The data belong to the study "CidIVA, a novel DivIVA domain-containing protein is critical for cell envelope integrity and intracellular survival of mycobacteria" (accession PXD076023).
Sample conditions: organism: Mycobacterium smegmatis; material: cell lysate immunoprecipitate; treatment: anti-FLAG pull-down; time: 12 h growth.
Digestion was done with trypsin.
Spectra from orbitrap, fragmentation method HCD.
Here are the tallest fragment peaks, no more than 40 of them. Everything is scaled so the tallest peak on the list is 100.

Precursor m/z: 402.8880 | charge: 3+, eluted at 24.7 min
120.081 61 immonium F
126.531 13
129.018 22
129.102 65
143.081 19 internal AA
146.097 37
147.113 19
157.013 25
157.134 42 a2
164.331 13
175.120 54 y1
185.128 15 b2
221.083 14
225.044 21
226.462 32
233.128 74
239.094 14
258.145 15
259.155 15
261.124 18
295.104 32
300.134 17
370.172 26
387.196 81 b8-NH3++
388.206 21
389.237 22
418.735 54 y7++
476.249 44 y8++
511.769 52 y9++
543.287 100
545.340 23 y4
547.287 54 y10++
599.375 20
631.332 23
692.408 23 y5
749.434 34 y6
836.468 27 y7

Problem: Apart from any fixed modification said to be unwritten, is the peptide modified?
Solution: None.

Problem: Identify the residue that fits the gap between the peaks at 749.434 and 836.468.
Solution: A residue mass of 87.032, that of serine (S), matches the observed gap of 87.034.

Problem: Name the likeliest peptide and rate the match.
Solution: LAADSGFKLER
Reliability: firm

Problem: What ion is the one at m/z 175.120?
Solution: Peak m/z 175.120 -> y1: the last residue (R), charge 1+.

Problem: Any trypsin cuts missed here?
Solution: Total missed: 1 (after K8).